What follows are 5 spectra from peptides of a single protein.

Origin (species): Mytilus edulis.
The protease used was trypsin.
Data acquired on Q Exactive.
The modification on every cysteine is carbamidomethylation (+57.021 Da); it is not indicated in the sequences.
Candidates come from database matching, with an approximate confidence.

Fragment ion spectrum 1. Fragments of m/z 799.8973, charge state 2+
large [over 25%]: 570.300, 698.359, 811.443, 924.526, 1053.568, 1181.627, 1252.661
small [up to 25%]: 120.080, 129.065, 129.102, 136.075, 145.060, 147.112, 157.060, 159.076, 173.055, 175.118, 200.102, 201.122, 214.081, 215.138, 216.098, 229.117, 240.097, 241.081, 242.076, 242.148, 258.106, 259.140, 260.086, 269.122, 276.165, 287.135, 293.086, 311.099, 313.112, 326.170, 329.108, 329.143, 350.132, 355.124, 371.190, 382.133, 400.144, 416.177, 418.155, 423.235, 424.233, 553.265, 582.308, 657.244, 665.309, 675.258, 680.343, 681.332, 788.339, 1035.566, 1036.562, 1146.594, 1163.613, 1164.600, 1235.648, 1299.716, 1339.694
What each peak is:
Imm-F 120.08
a2 145.06
int. SA 159.08
b2 173.06
y1 175.12
int. AQ 200.10
int. QE-H2O 240.10
b3-H2O 242.08
int. IQ 242.15
int. QE 258.11
y2-NH3 259.14
b3 260.09
int. SAQ-H2O 269.12
y2 276.17
int. SAQ 287.14
b4-H2O 329.11
int. AQE 329.14
int. QEI 371.19
b5-H2O 400.14
int. SAQE 416.18
b5 418.16
y3 423.24
y4 570.30
y9-H2O++ 582.31
b7-H2O 657.24
b7 675.26
y5-H2O 680.34
y5-NH3 681.33
y5 698.36
b8 788.34
y6 811.44
y7 924.53
y8-H2O 1035.57
y8-H2O 13C 1036.56
y8 1053.57
y9-H2O 1163.61
y9-NH3 1164.60
y9 1181.63
y10 1252.66
y11 1339.69
Match: DGSSAQEIIQFFTR
Certainty: 99%

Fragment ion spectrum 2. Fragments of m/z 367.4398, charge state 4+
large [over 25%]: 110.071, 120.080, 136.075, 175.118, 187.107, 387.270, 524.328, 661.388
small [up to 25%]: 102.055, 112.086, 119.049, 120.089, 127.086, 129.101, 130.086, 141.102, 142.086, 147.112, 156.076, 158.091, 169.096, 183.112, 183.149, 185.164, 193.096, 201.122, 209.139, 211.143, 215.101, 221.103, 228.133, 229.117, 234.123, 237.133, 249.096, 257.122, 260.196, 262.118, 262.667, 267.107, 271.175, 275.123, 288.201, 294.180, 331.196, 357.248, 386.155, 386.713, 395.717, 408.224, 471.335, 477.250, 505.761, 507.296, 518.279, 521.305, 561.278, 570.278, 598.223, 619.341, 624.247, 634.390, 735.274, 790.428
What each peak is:
Imm-E 102.06
Imm-H 110.07
Imm-R-NH3 112.09
Imm-Y 136.08
y1-NH3 158.09
y1 175.12
int. DV-CO 187.11
a2 201.12
int. HV-CO 209.14
int. DV 215.10
b2 229.12
int. HV 237.13
int. EH-H2O 249.10
y4++ 262.67
int. EH 267.11
y2-NH3 271.18
int. HH 275.12
y2 288.20
y5++ 331.20
y6-H2O++ 386.71
y3 387.27
y6++ 395.72
y7++ 477.25
y8++ 505.76
y4-NH3 507.30
y4 524.33
y9-H2O++ 561.28
y9++ 570.28
y5 661.39
y6 790.43
Match: IDVEGYEHHVLR
Certainty: 99%

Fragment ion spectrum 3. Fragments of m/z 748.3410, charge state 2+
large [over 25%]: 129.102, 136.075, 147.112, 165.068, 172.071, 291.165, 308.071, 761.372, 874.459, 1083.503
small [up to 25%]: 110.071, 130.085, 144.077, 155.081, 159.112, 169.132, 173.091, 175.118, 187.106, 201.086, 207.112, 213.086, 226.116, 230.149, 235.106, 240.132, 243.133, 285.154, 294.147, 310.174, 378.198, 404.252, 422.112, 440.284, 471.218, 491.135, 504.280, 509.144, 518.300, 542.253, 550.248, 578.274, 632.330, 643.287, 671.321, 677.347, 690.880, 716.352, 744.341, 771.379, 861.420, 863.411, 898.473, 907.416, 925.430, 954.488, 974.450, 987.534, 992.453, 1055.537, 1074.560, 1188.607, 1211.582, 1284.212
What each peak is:
y1-H2O 129.10
y1-NH3 130.09
y1 147.11
int. NLG 285.15
y3 291.17
b2 308.07
y4 404.25
b3 422.11
int. IENN 471.22
b4-H2O 491.14
b4 509.14
y5 518.30
y6 632.33
y7-NH3 744.34
y7 761.37
y8 874.46
y9 987.53
y10 1074.56
y11 1188.61
Match: M[Oxidation]CNSIIENNLGSK
Certainty: 90%

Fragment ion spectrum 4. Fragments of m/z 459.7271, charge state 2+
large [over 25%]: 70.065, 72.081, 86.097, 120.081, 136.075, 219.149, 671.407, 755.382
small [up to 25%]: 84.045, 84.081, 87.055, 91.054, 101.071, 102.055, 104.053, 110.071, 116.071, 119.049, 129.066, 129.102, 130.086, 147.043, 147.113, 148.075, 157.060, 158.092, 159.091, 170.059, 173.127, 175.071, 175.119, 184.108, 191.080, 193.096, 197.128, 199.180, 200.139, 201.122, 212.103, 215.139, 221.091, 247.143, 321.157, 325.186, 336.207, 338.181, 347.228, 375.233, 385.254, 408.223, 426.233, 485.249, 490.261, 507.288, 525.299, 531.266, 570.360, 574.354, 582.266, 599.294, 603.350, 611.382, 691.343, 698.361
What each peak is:
Imm-V 72.08
Imm-N 87.06
Imm-F 120.08
Imm-Y 136.08
y1-NH3 158.09
y1 175.12
a2 193.10
b2 221.09
y2-NH3 321.16
y2 338.18
y3 485.25
y4-NH3 582.27
y4 599.29
y5 698.36
y6 755.38
Match: YGVNFYR
Certainty: 99%

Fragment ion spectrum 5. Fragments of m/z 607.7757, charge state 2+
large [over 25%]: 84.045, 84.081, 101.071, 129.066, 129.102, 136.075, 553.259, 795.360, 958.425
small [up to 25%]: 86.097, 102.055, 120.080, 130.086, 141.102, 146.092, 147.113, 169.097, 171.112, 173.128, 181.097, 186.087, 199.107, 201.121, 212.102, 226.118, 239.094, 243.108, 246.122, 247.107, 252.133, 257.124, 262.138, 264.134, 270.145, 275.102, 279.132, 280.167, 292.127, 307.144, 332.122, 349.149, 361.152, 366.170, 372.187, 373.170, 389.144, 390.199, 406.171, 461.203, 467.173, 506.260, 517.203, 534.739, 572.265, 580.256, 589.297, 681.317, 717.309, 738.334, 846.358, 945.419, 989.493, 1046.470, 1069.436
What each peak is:
Imm-Q-NH3 84.05
Imm-K-NH3 84.08
a2 101.07
b2 129.07
y1-H2O 129.10
y1-NH3 130.09
Imm-Y 136.08
y1 147.11
int. GQ 186.09
int. GGQ 243.11
b3 257.12
y2 262.14
int. QY-CO 264.13
int. QY 292.13
int. QYG 349.15
y3-H2O 372.19
y3-NH3 373.17
y3 390.20
int. QYGG 406.17
b6-NH3 517.20
y9-H2O++ 534.74
y4 553.26
y5 681.32
y6 738.33
y7 795.36
y8 958.43
Match: GAQYGGQYQDK
Certainty: 99%

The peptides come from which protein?
Methyltransferase FkbM domain-containing protein (MEDL_46342, A0A8S3TIX9).